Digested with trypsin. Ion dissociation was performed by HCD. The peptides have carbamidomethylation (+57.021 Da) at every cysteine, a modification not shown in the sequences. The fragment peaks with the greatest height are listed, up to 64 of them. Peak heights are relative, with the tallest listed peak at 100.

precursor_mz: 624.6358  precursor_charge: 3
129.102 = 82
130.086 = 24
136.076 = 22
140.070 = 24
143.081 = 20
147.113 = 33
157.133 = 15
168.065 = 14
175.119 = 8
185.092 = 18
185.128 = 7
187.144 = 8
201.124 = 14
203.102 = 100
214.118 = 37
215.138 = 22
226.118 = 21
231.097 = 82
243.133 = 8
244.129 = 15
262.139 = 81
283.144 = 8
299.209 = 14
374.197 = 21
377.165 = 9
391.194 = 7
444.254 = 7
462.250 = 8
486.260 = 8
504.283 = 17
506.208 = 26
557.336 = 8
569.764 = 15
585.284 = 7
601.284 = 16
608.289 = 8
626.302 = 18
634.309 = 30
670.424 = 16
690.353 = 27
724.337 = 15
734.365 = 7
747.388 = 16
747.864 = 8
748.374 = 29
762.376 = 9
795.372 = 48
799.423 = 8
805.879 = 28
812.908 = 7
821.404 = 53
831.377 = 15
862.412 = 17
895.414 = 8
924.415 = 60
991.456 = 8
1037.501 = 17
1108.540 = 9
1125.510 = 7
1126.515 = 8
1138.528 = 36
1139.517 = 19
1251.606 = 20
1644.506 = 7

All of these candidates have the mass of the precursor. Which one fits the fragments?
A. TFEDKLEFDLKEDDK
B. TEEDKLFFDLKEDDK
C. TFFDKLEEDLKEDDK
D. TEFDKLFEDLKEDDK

(D)
The b and y ion matches total 18 for A, 13 for B, 12 for C and 21 for D.

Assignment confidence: very high
Labelled peaks:
mz,ion
147.11,y1
262.14,y2
377.17,y3
506.21,y4
634.31,y5
747.39,y6
374.20,y6++
862.41,y7
991.46,y8
1138.53,y9
569.76,y9++
1251.61,y10
626.30,y10++
690.35,y11++
747.86,y12++
821.40,y13++
231.10,b2
734.37,b6
1125.51,b9
748.37,b12++
805.88,b13++
129.10,y1-H2O
130.09,y1-NH3
244.13,y2-H2O
203.10,a2
391.19,int. FDK
504.28,int. FDKL
1126.52,b9 iso1